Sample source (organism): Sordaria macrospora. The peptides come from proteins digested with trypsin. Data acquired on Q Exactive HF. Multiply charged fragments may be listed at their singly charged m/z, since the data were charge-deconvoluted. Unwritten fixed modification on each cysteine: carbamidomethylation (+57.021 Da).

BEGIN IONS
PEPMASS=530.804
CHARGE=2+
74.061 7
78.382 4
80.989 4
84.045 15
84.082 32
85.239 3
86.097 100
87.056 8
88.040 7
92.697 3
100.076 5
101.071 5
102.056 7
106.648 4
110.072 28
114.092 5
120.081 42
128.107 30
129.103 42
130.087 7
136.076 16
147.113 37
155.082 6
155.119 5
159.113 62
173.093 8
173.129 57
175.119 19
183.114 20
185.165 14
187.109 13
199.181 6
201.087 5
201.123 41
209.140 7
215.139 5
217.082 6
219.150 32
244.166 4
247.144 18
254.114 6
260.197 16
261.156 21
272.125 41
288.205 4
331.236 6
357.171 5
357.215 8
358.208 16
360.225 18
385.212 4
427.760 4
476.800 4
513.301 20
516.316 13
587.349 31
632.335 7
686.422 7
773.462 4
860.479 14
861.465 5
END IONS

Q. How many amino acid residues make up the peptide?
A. 12 amino acid residues.

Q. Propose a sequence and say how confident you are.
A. VTSSVAGVVGGK, probability 99%

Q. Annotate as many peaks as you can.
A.
mz,ion
74.061,imm. T
84.082,imm. K-NH3
129.103,y1-H2O+
130.087,y1-NH3+
147.113,y1+
173.129,a2+
183.114,b2-H2O+
187.109,y2-NH3+
201.123,b2+
261.156,y3+
360.225,y4+
516.316,y6+
587.349,y7+
686.422,y8+
773.462,y9+
860.479,y10+

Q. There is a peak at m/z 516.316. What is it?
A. Ion: y6+. m/z: 516.316. Corresponds to the last 6 residues (GVVGGK), charge 1+.